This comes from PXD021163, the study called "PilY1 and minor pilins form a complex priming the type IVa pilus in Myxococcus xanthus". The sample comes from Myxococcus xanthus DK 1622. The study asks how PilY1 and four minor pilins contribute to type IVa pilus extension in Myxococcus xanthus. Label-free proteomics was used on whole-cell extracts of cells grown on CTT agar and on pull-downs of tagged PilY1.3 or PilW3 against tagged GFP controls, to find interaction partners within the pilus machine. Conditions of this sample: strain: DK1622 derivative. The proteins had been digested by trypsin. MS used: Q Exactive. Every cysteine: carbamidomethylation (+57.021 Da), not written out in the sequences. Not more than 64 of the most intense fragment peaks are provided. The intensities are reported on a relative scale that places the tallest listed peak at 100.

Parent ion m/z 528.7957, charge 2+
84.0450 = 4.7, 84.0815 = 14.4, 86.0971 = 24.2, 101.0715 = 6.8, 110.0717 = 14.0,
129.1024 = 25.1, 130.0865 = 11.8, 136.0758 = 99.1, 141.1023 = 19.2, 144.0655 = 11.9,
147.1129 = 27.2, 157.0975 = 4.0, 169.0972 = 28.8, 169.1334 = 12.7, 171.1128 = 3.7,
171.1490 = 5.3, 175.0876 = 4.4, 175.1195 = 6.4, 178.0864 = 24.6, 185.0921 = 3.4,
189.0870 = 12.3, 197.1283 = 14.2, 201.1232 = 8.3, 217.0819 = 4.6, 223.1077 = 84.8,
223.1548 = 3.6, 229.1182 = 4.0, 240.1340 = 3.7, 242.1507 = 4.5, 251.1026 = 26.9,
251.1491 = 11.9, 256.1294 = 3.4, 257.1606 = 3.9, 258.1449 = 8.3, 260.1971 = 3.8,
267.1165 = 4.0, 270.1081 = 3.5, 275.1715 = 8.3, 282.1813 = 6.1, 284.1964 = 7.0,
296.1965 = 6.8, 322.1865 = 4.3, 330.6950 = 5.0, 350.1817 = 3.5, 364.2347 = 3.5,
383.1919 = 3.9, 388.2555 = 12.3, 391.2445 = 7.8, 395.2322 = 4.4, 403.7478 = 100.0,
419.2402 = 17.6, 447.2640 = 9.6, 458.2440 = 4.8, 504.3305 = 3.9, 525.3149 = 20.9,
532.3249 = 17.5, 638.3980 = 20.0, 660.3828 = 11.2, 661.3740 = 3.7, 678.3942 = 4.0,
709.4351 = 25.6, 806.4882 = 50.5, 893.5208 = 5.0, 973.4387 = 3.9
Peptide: YSPALHLQK (secure, 99%)
Modified residues: none
Formula: C49H77N13O13
Matched intensity: 80%
Backbone bonds with an ion: 8 of 8
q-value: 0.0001
Protein: adenosine deaminase (add, Q1DC52)
Position in protein: 102-110
Measured neutral mass: 1055.577 Da
Order not fixed by the main ion series: none
Fragment ions: [(84.05, "imm. Q-NH3"), (84.08, "imm. K-NH3"), (86.10, "imm. L/I"), (101.07, "imm. Q"), (110.07, "imm. H"), (129.10, "y1-H2O"), (130.09, "y1-NH3"), (136.08, "imm. Y"), (141.10, "int PA-CO"), (147.11, "y1"), (157.10, "int SP-CO"), (169.10, "int PA"), (185.09, "int SP"), (223.11, "a2"), (223.15, "int LH-CO"), (242.15, "int LQ"), (251.10, "b2"), (251.15, "int LH"), (256.13, "int SPA"), (257.16, "y2-H2O"), (258.14, "y2-NH3"), (275.17, "y2"), (282.18, "int PAL"), (322.19, "int ALH"), (364.23, "int LHL"), (388.26, "y3"), (395.23, "y7-NH3²⁺"), (403.75, "y7²⁺"), (419.24, "int PALH"), (447.26, "y8²⁺"), (525.31, "y4"), (532.32, "int PALHL"), (638.40, "y5"), (660.38, "int PALHLQ"), (709.44, "y6"), (806.49, "y7"), (893.52, "y8")]